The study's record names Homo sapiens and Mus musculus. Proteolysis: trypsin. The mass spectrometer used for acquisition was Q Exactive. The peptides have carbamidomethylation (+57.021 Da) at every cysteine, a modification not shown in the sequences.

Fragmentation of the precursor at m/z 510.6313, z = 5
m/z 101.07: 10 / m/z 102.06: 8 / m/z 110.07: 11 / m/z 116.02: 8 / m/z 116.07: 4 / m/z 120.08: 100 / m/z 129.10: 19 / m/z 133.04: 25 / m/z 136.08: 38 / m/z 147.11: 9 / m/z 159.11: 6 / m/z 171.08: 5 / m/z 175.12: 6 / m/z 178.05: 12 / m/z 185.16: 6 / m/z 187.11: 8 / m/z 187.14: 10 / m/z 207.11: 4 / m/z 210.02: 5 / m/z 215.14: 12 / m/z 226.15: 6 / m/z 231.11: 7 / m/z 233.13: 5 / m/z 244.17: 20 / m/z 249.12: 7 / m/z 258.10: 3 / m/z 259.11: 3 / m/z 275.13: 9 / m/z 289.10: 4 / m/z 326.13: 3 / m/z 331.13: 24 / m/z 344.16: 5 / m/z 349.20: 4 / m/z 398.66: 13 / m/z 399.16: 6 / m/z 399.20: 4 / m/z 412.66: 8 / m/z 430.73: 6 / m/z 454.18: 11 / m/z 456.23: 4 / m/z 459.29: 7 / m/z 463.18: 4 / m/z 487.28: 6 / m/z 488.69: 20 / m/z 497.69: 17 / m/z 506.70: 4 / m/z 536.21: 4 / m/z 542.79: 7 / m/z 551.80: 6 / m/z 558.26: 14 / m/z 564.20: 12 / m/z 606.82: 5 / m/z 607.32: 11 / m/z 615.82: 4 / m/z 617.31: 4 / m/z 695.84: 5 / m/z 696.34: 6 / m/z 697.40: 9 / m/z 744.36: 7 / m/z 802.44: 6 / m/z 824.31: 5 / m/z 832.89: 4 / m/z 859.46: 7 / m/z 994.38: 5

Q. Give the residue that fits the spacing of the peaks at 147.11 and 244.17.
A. Between the peaks lies a gap of 97.06, matching proline (P), for which the residue mass is 97.05.

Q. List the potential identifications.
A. HHCEPYTSFCQEIYSHTKPK, probability 0.99

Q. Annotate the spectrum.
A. y1 +K at 147.11; y2 +P at 244.17; y6 at 697.40; y6 2+ at 349.20; y7 2+ +Y at 430.73; y8 2+ +I at 487.28; y9 2+ +E at 551.80; y10 2+ +Q at 615.82; y11 2+ +C at 695.84; b2 +HH at 275.13; b4 +CE at 564.20; b5 2+ +P at 331.13; b6 +Y at 824.31; b6 2+ at 412.66; b7 2+ +T at 463.18; b8 2+ +S at 506.70; y1-H2O at 129.10; y2-H2O at 226.15; y9-H2O 2+ at 542.79; y10-H2O 2+ at 606.82; y10-NH3 2+ at 607.32; b7-H2O 2+ at 454.18; b8-H2O at 994.38; b8-H2O 2+ at 497.69; CQ internal at 289.10; imm(Q) at 101.07; imm(E) at 102.06; imm(H) at 110.07; imm(F) at 120.08; imm(C(cam)) at 133.04; imm(Y) at 136.08; y11 2+ isotope at 696.34

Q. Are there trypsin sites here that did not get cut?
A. No site was missed.

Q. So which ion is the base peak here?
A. For m/z 120.08, the assignment is imm(F): the immonium ion of phenylalanine.